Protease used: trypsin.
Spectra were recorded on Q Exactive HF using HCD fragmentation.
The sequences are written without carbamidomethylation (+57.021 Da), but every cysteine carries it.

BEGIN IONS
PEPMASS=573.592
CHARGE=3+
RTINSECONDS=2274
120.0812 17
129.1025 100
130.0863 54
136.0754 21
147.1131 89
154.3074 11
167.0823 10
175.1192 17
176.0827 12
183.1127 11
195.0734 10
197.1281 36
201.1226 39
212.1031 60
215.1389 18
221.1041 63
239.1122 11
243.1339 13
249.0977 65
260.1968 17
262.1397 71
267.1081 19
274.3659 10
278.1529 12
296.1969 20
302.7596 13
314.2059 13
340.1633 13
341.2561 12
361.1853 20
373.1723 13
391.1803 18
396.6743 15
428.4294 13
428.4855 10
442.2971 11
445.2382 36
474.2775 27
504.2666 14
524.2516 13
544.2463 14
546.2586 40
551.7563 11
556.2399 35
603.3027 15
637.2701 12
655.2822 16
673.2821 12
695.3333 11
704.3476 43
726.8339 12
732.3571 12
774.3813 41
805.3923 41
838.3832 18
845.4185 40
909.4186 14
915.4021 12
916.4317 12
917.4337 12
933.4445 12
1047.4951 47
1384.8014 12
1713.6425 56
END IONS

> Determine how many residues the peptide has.
The peptide is 15 residues long.

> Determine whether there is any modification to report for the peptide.
Yes, it is modified: oxidation on M13.

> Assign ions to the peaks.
{"y1": 147.1131, "y2": 278.1529, "y6++": 391.1803, "y7": 838.3832, "y8": 909.4186, "y13++": 726.8339, "b2": 267.1081, "b6": 673.2821, "y1-H2O": 129.1025, "y1-NH3": 130.0863, "y4-CH4SO": 474.2775, "y7-CH4SO": 774.3813, "y8-CH4SO": 845.4185, "b2-H2O": 249.0977, "b6-H2O": 655.2822, "b7-H2O++": 396.6743, "a2": 239.1122, "imm F": 120.0812}

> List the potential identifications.
EHSTFAHAGQDLM(ox)MK
How sure: 0.95

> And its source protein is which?
DnaJ-like-2, isoform A (Droj2, Q9VFV9), residues 253 to 267.